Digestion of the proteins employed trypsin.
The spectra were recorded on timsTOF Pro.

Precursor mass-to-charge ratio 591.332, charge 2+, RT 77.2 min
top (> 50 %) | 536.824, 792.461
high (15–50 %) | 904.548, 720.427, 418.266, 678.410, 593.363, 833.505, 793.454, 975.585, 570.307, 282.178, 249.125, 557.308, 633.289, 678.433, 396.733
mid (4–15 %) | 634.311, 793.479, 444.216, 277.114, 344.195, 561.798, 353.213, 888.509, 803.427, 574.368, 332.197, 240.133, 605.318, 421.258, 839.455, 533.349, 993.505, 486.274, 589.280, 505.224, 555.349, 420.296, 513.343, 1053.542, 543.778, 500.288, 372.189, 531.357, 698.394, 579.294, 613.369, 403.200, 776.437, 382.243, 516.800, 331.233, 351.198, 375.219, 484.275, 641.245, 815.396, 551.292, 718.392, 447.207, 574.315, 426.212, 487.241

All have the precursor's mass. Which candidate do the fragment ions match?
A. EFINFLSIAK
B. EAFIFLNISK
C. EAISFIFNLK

Final answer: A, EFINFLSIAK. Matched b and y ions: 7 for A, 0 for B and 0 for C.

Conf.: secure
Fragment ions: 249.13 a2; 277.11 b2; 331.23 y3; 372.19 b3-H2O; 396.73 y7++; 418.27 y4; 513.34 y5-H2O; 531.36 y5; 678.41 y6; 792.46 y7; 888.51 y8-NH3